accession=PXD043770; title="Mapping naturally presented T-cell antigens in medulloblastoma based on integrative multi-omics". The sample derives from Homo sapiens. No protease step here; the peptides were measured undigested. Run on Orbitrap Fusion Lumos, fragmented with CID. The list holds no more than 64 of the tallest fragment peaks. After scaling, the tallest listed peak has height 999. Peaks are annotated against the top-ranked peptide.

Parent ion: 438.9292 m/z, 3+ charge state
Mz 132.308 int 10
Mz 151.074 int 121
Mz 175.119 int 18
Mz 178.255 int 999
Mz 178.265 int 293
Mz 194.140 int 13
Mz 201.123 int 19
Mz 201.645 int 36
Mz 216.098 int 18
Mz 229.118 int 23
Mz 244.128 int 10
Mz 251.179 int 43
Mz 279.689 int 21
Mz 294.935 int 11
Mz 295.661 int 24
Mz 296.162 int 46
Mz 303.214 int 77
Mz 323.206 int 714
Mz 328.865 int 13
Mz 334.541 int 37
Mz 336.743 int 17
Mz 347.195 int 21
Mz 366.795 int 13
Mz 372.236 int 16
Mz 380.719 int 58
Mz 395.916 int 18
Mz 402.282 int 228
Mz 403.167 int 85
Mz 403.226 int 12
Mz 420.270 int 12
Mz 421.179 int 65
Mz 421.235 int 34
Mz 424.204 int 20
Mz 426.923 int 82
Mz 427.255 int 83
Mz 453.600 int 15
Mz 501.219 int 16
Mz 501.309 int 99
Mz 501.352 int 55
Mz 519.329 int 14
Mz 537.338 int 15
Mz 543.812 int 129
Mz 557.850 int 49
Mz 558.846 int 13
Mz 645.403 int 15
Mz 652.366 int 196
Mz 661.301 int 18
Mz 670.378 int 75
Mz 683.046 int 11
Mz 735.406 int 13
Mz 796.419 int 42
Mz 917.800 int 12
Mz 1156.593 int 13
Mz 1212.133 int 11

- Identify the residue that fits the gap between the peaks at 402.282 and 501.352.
  Gap: 99.070 | Match: valine (V) | Residue mass: 99.068

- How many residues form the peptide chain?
  Its length is 12 residues.

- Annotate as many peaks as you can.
  323.206 = y6^2, 402.282 = y3, 652.366 = b6-H2O, 501.309 = y9^2, 303.214 = y2, 670.378 = b6, 380.719 = y7^2, 501.352 = y4, 557.850 = y10^2, 296.162 = b3-H2O, 251.179 = y4^2, 796.419 = b8-H2O, 334.541 = y9^3, 201.645 = y3^2, 229.118 = internal-LD, 279.689 = y5^2, 201.123 = internal-LD-CO, 175.119 = y1, 395.916 = y11^3, 372.236 = y10^3, 645.403 = y6, 537.338 = b5-H2O, 244.128 = internal-SGV

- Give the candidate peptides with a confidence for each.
  EAIKLDSGVVKR [99%]